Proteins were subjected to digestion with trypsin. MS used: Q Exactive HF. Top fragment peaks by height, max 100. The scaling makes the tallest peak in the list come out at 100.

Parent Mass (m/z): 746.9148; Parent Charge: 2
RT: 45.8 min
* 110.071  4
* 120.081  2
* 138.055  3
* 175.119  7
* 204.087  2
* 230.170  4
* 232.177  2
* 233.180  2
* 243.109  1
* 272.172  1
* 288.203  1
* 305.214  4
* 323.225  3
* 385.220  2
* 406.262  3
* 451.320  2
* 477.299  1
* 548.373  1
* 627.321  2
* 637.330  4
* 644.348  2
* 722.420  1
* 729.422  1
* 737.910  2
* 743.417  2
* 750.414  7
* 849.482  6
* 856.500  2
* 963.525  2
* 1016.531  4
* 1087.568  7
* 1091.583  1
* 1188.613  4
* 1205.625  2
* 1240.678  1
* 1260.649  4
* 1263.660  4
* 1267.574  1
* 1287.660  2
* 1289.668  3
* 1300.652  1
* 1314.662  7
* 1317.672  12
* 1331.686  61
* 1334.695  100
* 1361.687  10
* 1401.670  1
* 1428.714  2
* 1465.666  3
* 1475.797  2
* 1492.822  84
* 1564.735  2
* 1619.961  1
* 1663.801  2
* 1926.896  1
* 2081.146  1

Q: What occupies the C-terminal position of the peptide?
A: R = arginine.

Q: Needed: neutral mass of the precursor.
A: 1491.815 Da, found by subtracting 1.00728 from the m/z and multiplying the difference by 2.

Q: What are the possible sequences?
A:
* [TMTpro]-TAC[Carbamidomethyl]LVNQNLR (confidence 99%)

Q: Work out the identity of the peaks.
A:
ion	m/z
y1	175.119
y2	288.203
y5	644.348
y6	743.417
y7	856.500
y8	1016.531
y9	1087.568
b1	406.262
b2	477.299
b3	637.330
b4	750.414
b5	849.482
b6	963.525
b7	1091.583
b8	1205.625
y3-NH3	385.220
y5-NH3	627.321
a4	722.420
parent-H2O 2+	737.910
parent	1492.822
tag ion	305.214

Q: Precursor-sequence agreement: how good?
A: We calculate m/z 746.9149, so the error is -0.1 ppm.

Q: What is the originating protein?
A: Thy-1 membrane glycoprotein (Thy1, P01830), residues 26 to 35.